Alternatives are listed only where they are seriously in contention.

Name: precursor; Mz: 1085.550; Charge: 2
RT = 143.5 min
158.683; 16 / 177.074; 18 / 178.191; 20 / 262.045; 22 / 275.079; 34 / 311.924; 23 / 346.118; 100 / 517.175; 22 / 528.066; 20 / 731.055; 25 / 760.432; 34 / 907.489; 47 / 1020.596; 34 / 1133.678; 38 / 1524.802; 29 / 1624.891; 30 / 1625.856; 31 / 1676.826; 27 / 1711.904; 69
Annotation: 275.079 = b2; 346.118 = b3; 760.432 = y7; 907.489 = y8; 1020.596 = y9; 1133.678 = y10; 1624.891 = y14; 1711.904 = y15
First choice: NC[+57.0215]AISTENFLIFALSNSLR, 90%
Modifications: carbamidomethylation on C2; Calculated monoisotopic mass: 2169.0888 Da; Intensity explained: 60%; Bond coverage: 8 of 18; From protein: Low-density lipoprotein receptor-related protein 2 (LRP2, P98164); Position in protein: 2381-2399; Organism: Homo sapiens; Observed mass: 2169.085 Da

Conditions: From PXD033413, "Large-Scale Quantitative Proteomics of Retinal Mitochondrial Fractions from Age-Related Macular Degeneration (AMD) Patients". The analysed material came from Homo sapiens. Sample conditions: material: retinal pigment epithelium, organelle-enriched fraction; clinical group: no AMD (Minnesota Grading System stage 1). Digest: trypsin. Instrument: Orbitrap Fusion Lumos.